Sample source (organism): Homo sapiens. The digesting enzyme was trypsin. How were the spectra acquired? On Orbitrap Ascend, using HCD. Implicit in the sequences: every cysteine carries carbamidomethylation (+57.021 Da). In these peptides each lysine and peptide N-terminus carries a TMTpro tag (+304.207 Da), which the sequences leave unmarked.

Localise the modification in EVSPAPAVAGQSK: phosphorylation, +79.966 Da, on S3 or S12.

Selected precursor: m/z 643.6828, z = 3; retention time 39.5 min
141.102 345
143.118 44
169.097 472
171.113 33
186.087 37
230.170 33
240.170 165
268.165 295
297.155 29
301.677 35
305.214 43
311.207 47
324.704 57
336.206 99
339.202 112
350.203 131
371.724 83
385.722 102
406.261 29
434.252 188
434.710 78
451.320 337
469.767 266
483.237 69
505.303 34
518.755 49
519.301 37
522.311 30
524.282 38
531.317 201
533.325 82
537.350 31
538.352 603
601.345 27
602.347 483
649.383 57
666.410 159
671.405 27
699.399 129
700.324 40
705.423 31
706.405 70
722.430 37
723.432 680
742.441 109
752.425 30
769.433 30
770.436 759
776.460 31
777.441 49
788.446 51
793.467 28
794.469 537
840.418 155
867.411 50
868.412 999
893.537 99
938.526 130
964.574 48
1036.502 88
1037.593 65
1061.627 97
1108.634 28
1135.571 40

It is on S3, making the peptide EVS(+79.97)PAPAVAGQSK. Judged by y2 at 538.352, y4 at 723.432 and b5 at 868.412, the fit is to S3 and not to S12.

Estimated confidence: 99%
Ion assignments: 451.320 [y1]; 538.352 [y2]; 666.410 [y3]; 723.432 [y4]; 794.469 [y5]; 893.537 [y6]; 964.574 [y7]; 1061.627 [y8]; 531.317 [y8^2]; 434.252 [b1]; 533.325 [b2]; 700.324 [b3]; 868.412 [b5]; 1036.502 [b7]; 1135.571 [b8]; 649.383 [y3-NH3]; 324.704 [y3-H2O^2]; 705.423 [y4-H2O]; 706.405 [y4-NH3]; 776.460 [y5-H2O]; 777.441 [y5-NH3]; 522.311 [y8-H2O^2]; 602.347 [b3-H3PO4]; 699.399 [b4-H3PO4]; 770.436 [b5-H3PO4]; 938.526 [b7-H3PO4]; 1037.593 [b8-H3PO4]; 1108.634 [b9-H3PO4]; 406.261 [a1]; 840.418 [a5]; 141.102 [internal PA-CO]; 143.118 [internal AV-CO]; 169.097 [internal PA]; 171.113 [internal AV]; 186.087 [internal GQ]; 268.165 [internal PAV]; 339.202 [internal APAV]; 524.282 [internal PAVAGQ]; 305.214 [whole tag]